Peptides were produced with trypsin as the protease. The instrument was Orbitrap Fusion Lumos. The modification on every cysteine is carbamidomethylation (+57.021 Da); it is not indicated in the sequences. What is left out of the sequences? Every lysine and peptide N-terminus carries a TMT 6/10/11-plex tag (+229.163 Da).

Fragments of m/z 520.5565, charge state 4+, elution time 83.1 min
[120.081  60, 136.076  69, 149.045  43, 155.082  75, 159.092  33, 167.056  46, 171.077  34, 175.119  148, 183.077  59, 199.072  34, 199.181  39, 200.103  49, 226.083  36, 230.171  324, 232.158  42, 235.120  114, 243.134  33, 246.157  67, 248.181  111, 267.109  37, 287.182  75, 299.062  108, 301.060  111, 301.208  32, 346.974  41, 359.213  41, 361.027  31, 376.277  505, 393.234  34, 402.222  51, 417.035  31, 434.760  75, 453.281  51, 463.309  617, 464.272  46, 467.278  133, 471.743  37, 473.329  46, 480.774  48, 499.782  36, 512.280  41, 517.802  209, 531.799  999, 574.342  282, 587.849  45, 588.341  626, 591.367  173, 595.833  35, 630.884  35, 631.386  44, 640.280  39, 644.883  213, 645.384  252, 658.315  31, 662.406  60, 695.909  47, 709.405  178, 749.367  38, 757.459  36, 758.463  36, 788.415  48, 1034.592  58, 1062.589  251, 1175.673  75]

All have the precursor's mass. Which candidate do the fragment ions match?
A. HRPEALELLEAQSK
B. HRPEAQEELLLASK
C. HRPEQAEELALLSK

A, which is HRPEALELLEAQSK.

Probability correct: 0.99
Ions assigned: 200.103 AQ internal | 230.171 cleaved tag | 232.158 y2(2+) | 243.134 LE internal | 287.182 y3-18(2+) | 376.277 y1 | 402.222 b5-17(2+) | 463.309 y2 | 467.278 b6(2+) | 531.799 b7(2+) | 574.342 y3-17 | 588.341 b8(2+) | 591.367 y3 | 644.883 b9(2+) | 645.384 y4-17 | 662.406 y4 | 709.405 b10(2+) | 1034.592 a7 | 1062.589 b7 | 1175.673 b8